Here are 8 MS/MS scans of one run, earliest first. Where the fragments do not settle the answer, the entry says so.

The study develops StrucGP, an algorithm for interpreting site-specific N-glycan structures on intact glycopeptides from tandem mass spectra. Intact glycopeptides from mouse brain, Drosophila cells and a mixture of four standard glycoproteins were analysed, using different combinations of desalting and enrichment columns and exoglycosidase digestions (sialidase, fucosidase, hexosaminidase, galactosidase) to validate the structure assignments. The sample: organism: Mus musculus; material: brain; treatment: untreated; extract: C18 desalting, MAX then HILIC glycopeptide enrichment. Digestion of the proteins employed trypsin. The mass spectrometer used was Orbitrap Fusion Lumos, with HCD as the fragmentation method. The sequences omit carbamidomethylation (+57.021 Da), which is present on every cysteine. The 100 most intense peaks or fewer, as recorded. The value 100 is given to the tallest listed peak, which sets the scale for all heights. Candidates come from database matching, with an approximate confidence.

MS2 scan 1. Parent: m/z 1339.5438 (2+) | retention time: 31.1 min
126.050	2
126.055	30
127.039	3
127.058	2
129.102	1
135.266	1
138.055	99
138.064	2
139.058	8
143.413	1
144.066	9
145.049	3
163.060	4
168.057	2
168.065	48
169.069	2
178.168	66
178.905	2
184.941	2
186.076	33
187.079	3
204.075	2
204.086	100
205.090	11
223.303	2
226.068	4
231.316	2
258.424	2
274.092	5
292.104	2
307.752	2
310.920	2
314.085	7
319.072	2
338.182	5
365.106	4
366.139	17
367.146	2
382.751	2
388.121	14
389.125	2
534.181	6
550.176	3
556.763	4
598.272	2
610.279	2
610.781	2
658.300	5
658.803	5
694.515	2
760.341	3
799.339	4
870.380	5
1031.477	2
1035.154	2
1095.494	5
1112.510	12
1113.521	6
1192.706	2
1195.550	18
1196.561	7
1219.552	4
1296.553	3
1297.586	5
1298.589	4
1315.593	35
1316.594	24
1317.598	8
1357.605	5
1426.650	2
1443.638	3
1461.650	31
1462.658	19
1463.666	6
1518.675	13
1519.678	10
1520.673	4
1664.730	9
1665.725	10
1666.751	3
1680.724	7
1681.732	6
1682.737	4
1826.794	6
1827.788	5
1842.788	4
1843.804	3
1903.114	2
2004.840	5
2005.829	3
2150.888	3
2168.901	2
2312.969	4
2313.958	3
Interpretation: KNASNMEYR, glycosylated (about 1566 Da of glycan, composition uncertain) - fairly high
Fragment annotation:
oxonium HexNAc fragment: 138.055
oxonium HexNAc fragment M+1: 139.058
oxonium HexNAc fragment: 144.066
oxonium HexNAc-2H2O: 168.065
oxonium HexNAc-2H2O M+1: 169.069
oxonium HexNAc-H2O: 186.076
oxonium HexNAc-H2O M+1: 187.079
oxonium HexNAc: 204.086
oxonium HexNAc M+1: 205.090
y2: 338.182
oxonium HexHexNAc: 366.139
Y0^2: 556.763
y4: 598.272
Y1^2: 658.300
Y1^2 M+1: 658.803
y6: 799.339
y7: 870.380
Y0: 1112.510
Y0 M+1: 1113.521
Y1: 1315.593
Y1 M+1: 1316.594
Y1 M+2: 1317.598
Y1+Fuc: 1461.650
Y1+Fuc M+1: 1462.658
Y1+Fuc M+2: 1463.666
Y2: 1518.675
Y2 M+1: 1519.678
Y2 M+2: 1520.673
Y2+Fuc: 1664.730
Y2+Fuc M+1: 1665.725
Y3: 1680.724
Y3 M+1: 1681.732
Y3 M+2: 1682.737
Y4: 1842.788
Y4 M+1: 1843.804
Y5: 2004.840
Y5 M+1: 2005.829

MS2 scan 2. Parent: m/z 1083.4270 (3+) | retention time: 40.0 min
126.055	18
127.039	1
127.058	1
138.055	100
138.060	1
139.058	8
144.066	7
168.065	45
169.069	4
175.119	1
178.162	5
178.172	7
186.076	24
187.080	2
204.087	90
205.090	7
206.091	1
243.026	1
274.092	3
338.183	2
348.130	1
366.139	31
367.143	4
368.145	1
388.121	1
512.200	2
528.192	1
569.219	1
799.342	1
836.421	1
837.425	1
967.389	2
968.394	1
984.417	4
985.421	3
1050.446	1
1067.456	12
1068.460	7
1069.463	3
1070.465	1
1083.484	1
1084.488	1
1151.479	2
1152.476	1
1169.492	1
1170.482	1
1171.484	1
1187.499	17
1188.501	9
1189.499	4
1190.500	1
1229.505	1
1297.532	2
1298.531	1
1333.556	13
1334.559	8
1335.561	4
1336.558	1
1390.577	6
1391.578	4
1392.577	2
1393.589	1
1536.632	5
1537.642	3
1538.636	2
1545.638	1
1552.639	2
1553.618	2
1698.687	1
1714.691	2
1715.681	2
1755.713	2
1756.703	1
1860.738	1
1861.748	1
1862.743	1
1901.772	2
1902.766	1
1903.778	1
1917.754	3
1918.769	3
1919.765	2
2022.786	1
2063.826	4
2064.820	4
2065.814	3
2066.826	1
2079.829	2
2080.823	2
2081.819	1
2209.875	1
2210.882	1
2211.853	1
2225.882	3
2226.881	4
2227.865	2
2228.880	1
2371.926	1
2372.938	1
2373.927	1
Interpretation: NASNMEYR with an N-glycan of about 2264 Da, composition not settled - fairly high
Fragment annotation:
oxonium HexNAc fragment: 138.055
oxonium HexNAc fragment M+1: 139.058
oxonium HexNAc fragment: 144.066
oxonium HexNAc-2H2O: 168.065
oxonium HexNAc-2H2O M+1: 169.069
y1: 175.119
oxonium HexNAc-H2O: 186.076
oxonium HexNAc-H2O M+1: 187.080
oxonium HexNAc: 204.087
oxonium HexNAc M+1: 205.090
oxonium HexNAc M+2: 206.091
y2: 338.183
oxonium HexHexNAc: 366.139
oxonium HexHexNAc M+1: 367.143
oxonium HexHexNAc M+2: 368.145
oxonium HexHexNAcFuc: 512.200
y6: 799.342
Y0: 984.417
Y0 M+1: 985.421
Y1: 1187.499
Y1 M+1: 1188.501
Y1 M+2: 1189.499
Y1 M+3: 1190.500
Y1+Fuc: 1333.556
Y1+Fuc M+1: 1334.559
Y1+Fuc M+2: 1335.561
Y1+Fuc M+3: 1336.558
Y2: 1390.577
Y2 M+1: 1391.578
Y2 M+2: 1392.577
Y2 M+3: 1393.589
Y2+Fuc: 1536.632
Y2+Fuc M+1: 1537.642
Y2+Fuc M+2: 1538.636
Y3: 1552.639
Y4: 1714.691
Y4 M+1: 1715.681

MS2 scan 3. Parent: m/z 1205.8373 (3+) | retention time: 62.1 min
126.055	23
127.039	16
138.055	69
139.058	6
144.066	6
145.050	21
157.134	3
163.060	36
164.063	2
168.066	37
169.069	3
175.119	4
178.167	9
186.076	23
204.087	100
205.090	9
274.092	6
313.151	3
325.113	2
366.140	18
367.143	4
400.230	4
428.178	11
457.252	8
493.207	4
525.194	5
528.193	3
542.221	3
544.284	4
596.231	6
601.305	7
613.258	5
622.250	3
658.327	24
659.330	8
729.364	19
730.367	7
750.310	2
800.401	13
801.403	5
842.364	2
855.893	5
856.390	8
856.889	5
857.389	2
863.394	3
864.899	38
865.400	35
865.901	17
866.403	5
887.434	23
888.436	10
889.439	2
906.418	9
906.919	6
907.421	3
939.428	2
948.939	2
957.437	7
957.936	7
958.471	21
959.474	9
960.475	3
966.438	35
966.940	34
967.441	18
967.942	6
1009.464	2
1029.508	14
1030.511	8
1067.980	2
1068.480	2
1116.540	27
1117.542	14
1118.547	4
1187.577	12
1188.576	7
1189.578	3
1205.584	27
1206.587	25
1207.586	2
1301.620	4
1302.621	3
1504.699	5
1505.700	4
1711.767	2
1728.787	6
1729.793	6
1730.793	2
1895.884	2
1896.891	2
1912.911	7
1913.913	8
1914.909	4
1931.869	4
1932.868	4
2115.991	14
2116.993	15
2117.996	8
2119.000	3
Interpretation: ALPGGTDNASAASAAGGSGPQR carrying about 1703 Da of N-glycan of unsettled composition - fairly high
Fragment annotation:
oxonium HexNAc fragment: 138.055
oxonium HexNAc fragment M+1: 139.058
oxonium HexNAc fragment: 144.066
a2: 157.134
oxonium HexNAc-2H2O: 168.066
oxonium HexNAc-2H2O M+1: 169.069
y1: 175.119
oxonium HexNAc-H2O: 186.076
oxonium HexNAc: 204.087
oxonium HexNAc M+1: 205.090
int PGGT: 313.151
oxonium HexHexNAc: 366.140
oxonium HexHexNAc M+1: 367.143
y3: 400.230
int PGGTD: 428.178
y4: 457.252
oxonium Hex2HexNAc: 528.193
int PGGTDN: 542.221
y5: 544.284
y6: 601.305
y7: 658.327
y7 M+1: 659.330
y8: 729.364
y8 M+1: 730.367
y9: 800.401
y9 M+1: 801.403
y20-H2O^2: 855.893
y20-NH3^2: 856.390
y20-NH3^2 M+1: 856.889
y20-NH3^2 M+2: 857.389
y20^2: 864.899
y20^2 M+1: 865.400
y20^2 M+2: 865.901
y20^2 M+3: 866.403
y10: 887.434
y10 M+1: 888.436
y10 M+2: 889.439
y11: 958.471
y11 M+1: 959.474
y11 M+2: 960.475
b12-NH3: 1009.464
y12: 1029.508
y12 M+1: 1030.511
y13: 1116.540
y13 M+1: 1117.542
y13 M+2: 1118.547
y14: 1187.577
y14 M+1: 1188.576
y14 M+2: 1189.578
y15: 1301.620
y15 M+1: 1302.621
y20-NH3: 1711.767
y20: 1728.787
y20 M+1: 1729.793
y20 M+2: 1730.793
Y0: 1912.911
Y0 M+1: 1913.913
Y0 M+2: 1914.909
Y1: 2115.991
Y1 M+1: 2116.993
Y1 M+2: 2117.996
Y1 M+3: 2119.000

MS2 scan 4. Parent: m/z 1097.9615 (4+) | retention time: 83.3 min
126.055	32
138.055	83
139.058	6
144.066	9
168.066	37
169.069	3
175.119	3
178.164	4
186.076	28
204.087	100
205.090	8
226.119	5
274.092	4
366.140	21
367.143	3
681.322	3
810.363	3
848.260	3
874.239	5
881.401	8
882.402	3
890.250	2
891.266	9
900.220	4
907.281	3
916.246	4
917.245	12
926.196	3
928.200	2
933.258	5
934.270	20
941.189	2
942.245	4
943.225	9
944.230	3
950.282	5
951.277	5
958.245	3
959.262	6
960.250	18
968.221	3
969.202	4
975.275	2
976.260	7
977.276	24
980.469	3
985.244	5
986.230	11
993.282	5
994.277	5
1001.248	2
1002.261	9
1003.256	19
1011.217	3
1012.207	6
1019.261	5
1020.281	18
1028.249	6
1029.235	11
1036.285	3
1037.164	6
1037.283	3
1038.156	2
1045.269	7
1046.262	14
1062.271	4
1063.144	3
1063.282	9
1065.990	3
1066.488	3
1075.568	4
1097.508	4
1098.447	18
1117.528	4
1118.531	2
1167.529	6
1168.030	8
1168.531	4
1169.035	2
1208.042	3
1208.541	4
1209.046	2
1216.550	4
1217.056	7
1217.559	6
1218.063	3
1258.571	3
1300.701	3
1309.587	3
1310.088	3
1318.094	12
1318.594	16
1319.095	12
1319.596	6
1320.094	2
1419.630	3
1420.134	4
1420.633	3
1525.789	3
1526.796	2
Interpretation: SDVPNTSPNSTSQHVAEFETER with an N-glycan of about 1956 Da, composition not settled, taking the precursor as the M+1 isotope peak - fairly high
Fragment annotation:
oxonium HexNAc fragment: 138.055
oxonium HexNAc fragment M+1: 139.058
oxonium HexNAc fragment: 144.066
oxonium HexNAc-2H2O: 168.066
oxonium HexNAc-2H2O M+1: 169.069
y1: 175.119
oxonium HexNAc-H2O: 186.076
oxonium HexNAc: 204.087
oxonium HexNAc M+1: 205.090
oxonium HexHexNAc: 366.140
oxonium HexHexNAc M+1: 367.143
y5: 681.322
y6: 810.363
y7: 881.401
y7 M+1: 882.402
y8: 980.469
y19^2: 1065.990
y19^2 M+1: 1066.488
y9: 1117.528
y9 M+1: 1118.531
Y0^2: 1216.550
Y0^2 M+1: 1217.056
Y0^2 M+2: 1217.559
Y0^2 M+3: 1218.063
Y1^2: 1318.094
Y1^2 M+1: 1318.594
Y1^2 M+2: 1319.095
Y1^2 M+3: 1319.596
Y2^2: 1419.630
Y2^2 M+1: 1420.134
Y2^2 M+2: 1420.633

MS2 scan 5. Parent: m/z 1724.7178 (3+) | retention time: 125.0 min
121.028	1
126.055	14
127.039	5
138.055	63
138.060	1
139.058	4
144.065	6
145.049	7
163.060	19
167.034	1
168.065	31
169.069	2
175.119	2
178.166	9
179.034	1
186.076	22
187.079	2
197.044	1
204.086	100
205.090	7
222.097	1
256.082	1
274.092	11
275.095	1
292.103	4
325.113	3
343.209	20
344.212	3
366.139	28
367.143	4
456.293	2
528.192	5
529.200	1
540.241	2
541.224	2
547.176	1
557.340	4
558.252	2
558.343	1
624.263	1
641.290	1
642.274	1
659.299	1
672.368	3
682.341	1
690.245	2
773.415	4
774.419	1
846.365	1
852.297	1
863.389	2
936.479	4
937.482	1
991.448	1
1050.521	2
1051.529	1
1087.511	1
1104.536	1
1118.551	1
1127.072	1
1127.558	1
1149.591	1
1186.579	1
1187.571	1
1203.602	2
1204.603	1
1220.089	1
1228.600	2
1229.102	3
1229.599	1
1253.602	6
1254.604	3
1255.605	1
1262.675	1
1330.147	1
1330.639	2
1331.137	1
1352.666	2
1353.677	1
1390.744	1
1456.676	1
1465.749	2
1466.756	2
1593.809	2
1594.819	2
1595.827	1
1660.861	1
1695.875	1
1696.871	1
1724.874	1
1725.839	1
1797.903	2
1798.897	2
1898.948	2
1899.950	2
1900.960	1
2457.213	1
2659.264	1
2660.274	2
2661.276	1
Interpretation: ESGANVTGFQLVNYTDTIPAR carrying about 2919 Da of N-glycan of unsettled composition - fairly high
Fragment annotation:
oxonium HexNAc fragment: 138.055
oxonium HexNAc fragment M+1: 139.058
oxonium HexNAc fragment: 144.065
oxonium HexNAc-2H2O: 168.065
oxonium HexNAc-2H2O M+1: 169.069
y1: 175.119
oxonium HexNAc-H2O: 186.076
oxonium HexNAc-H2O M+1: 187.079
oxonium HexNAc: 204.086
oxonium HexNAc M+1: 205.090
oxonium NeuAc-H2O: 274.092
oxonium NeuAc-H2O M+1: 275.095
oxonium NeuAc: 292.103
y3: 343.209
y3 M+1: 344.212
oxonium HexHexNAc: 366.139
oxonium HexHexNAc M+1: 367.143
y4: 456.293
oxonium Hex2HexNAc: 528.192
oxonium Hex2HexNAc M+1: 529.200
b6-H2O: 540.241
b6-NH3: 541.224
y5: 557.340
b6: 558.252
y5 M+1: 558.343
b7-H2O: 641.290
b7: 659.299
y6: 672.368
y7: 773.415
y7 M+1: 774.419
b9-NH3: 846.365
b9: 863.389
y8: 936.479
y8 M+1: 937.482
b10: 991.448
y9: 1050.521
y9 M+1: 1051.529
b11-NH3: 1087.511
b11: 1104.536
y10: 1149.591
b12-NH3: 1186.579
b12: 1203.602
b12 M+1: 1204.603
Y1^2: 1228.600
Y1^2 M+1: 1229.102
Y1^2 M+2: 1229.599
y12: 1390.744
y15: 1695.875
y15 M+1: 1696.871
Y2: 2659.264
Y2 M+1: 2660.274
Y2 M+2: 2661.276

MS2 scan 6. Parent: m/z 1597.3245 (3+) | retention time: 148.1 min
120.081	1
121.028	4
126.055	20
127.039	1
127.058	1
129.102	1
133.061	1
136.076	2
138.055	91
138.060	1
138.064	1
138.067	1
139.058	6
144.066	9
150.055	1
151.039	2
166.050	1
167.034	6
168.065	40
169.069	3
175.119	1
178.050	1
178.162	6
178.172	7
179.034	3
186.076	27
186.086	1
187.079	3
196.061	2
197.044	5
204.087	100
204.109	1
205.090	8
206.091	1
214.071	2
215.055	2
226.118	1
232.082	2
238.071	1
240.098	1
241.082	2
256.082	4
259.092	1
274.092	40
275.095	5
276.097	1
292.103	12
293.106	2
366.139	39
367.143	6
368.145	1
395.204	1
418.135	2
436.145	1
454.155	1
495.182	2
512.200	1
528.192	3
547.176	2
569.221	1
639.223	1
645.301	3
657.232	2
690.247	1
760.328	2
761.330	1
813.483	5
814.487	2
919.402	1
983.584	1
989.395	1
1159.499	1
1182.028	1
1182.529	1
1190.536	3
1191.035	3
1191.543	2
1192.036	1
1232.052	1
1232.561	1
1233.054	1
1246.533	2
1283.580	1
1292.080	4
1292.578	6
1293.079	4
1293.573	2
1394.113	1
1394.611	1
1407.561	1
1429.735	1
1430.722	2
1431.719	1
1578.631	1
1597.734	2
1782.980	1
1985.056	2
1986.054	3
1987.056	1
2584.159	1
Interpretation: FKLDWLGNCSGLNDDSYGYR with an N-glycan of about 2409 Da, composition not settled, taking the precursor as the M+1 isotope peak - fairly high
Fragment annotation:
immonium F: 120.081
immonium Y: 136.076
oxonium HexNAc fragment: 138.055
oxonium HexNAc fragment: 144.066
oxonium HexNAc-2H2O: 168.065
oxonium HexNAc-2H2O M+1: 169.069
y1: 175.119
oxonium HexNAc-H2O: 186.076
oxonium HexNAc-H2O M+1: 187.079
oxonium HexNAc: 204.087
oxonium HexNAc M+1: 205.090
oxonium HexNAc M+2: 206.091
oxonium NeuAc-H2O: 274.092
oxonium NeuAc-H2O M+1: 275.095
oxonium NeuAc-H2O M+2: 276.097
oxonium NeuAc: 292.103
oxonium NeuAc M+1: 293.106
oxonium HexHexNAc: 366.139
oxonium HexHexNAc M+1: 367.143
oxonium HexHexNAc M+2: 368.145
y3: 395.204
oxonium HexHexNAcFuc: 512.200
oxonium Hex2HexNAc: 528.192
y5: 645.301
oxonium HexHexNAcNeuAc: 657.232
y6: 760.328
y6 M+1: 761.330
y8: 989.395
y10: 1159.499
Y0^2: 1190.536
Y0^2 M+1: 1191.035
Y0^2 M+2: 1191.543
Y0^2 M+3: 1192.036
y11: 1246.533
Y1^2: 1292.080
Y1^2 M+1: 1292.578
Y1^2 M+2: 1293.079
Y1^2 M+3: 1293.573

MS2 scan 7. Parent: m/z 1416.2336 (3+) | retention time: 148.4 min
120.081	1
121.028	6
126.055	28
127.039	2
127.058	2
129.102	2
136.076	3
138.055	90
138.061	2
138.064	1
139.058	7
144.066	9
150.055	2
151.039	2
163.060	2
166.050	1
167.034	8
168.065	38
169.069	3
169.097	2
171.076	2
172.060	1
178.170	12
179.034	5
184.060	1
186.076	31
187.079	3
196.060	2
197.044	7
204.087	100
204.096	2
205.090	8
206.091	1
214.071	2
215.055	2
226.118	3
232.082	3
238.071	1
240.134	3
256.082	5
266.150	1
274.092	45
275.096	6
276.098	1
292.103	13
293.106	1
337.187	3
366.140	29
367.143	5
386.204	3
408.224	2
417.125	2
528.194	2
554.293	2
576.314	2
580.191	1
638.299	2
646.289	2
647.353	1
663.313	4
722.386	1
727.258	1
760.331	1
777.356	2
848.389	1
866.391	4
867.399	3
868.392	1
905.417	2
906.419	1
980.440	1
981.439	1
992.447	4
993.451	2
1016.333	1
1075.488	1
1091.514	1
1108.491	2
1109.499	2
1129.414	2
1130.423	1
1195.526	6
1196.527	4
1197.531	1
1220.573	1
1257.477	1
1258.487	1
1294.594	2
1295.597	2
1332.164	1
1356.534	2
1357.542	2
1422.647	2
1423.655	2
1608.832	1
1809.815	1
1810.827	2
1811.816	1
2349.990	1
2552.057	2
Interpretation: VSGANPMSSNK, glycosylated (about 3155 Da of glycan, composition uncertain) - fairly high
Fragment annotation:
y1-H2O: 129.102
oxonium HexNAc fragment: 138.055
oxonium HexNAc fragment M+1: 139.058
oxonium HexNAc fragment: 144.066
oxonium HexNAc-2H2O: 168.065
oxonium HexNAc-2H2O M+1: 169.069
b2-H2O: 169.097
oxonium HexNAc-H2O: 186.076
oxonium HexNAc-H2O M+1: 187.079
oxonium HexNAc: 204.087
oxonium HexNAc M+1: 205.090
oxonium HexNAc M+2: 206.091
b3-H2O: 226.118
oxonium NeuAc-H2O: 274.092
oxonium NeuAc-H2O M+1: 275.096
oxonium NeuAc-H2O M+2: 276.098
oxonium NeuAc: 292.103
oxonium NeuAc M+1: 293.106
oxonium HexHexNAc: 366.140
oxonium HexHexNAc M+1: 367.143
oxonium Hex2HexNAc: 528.194
y6-NH3: 646.289
y6: 663.313
y7-NH3: 760.331
y7: 777.356
y8: 848.389
y9: 905.417
y9 M+1: 906.419
y10: 992.447
y10 M+1: 993.451
Y0: 1091.514
Y1: 1294.594
Y1 M+1: 1295.597

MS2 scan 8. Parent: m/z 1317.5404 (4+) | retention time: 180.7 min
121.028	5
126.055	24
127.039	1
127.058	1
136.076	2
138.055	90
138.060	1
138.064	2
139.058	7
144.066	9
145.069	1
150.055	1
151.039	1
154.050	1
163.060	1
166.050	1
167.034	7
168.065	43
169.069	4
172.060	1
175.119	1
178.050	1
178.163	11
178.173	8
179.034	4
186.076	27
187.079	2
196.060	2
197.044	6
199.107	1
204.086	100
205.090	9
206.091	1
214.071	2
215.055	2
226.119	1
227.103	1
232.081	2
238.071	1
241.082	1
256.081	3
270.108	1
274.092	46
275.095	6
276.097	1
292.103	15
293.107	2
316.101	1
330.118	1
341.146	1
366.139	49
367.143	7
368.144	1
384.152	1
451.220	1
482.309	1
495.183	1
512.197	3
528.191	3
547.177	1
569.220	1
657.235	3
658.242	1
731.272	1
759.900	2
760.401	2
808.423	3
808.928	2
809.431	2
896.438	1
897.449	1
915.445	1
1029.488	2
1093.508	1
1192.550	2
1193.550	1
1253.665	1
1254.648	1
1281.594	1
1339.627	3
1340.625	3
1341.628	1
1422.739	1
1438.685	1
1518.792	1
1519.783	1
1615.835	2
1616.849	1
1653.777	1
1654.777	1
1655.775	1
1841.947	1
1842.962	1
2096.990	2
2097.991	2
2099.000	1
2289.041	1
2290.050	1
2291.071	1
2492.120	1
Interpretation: unidentified